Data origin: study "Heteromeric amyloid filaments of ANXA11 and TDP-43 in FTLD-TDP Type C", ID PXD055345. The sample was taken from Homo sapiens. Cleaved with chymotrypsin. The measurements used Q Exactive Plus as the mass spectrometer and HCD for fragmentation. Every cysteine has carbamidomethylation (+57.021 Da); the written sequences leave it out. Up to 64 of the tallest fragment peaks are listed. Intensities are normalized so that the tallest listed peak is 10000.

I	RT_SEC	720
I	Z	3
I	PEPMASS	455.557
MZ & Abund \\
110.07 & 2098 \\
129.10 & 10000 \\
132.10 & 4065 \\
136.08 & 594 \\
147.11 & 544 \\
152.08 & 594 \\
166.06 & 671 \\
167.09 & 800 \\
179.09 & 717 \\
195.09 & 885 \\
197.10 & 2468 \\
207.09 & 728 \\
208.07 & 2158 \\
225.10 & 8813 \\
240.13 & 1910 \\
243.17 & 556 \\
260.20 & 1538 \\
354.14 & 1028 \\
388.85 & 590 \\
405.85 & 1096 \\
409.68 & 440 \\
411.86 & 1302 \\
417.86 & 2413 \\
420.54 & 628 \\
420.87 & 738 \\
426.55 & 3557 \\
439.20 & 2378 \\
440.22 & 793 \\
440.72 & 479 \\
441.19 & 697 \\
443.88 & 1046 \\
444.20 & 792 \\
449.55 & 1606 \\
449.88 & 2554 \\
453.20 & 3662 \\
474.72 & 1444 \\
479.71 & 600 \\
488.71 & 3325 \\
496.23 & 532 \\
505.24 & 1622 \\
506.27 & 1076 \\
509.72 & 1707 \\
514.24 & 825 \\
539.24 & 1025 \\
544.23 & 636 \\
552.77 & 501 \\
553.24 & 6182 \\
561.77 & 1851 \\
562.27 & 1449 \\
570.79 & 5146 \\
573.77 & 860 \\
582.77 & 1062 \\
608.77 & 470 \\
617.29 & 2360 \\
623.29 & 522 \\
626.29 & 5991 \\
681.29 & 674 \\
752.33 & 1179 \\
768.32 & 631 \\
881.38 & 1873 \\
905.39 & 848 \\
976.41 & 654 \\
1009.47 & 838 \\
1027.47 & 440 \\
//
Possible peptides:
  SHEEREHAEKL - 0.99
Monoisotopic mass: 1363.6480 Da; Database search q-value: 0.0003; Protein: Ferritin heavy chain (FTH1, P02794); Position in protein: 60-70; Protein's organism: Homo sapiens; Neutral mass: 1363.649 Da; Specificity: one end was not made by the enzyme
Fragment ions: y1 (132.10) | y2 (260.20) | y8^2 (506.27) | y9^2 (570.79) | y10^3 (426.55) | b2 (225.10) | b3 (354.14) | b6 (768.32) | b7 (905.39) | b7^2 (453.20) | b8 (976.41) | b8^2 (488.71) | b9^2 (553.24) | b10^2 (617.29) | y2-17 (243.17) | y9-18^2 (561.77) | y9-17^2 (562.27) | b2-18 (207.09) | b8-18^2 (479.71) | b9-18^2 (544.23) | b10-17^2 (608.77) | a2 (197.10) | precursor-18^3 (449.55) | precursor-17^3 (449.88) | imm. H (110.07)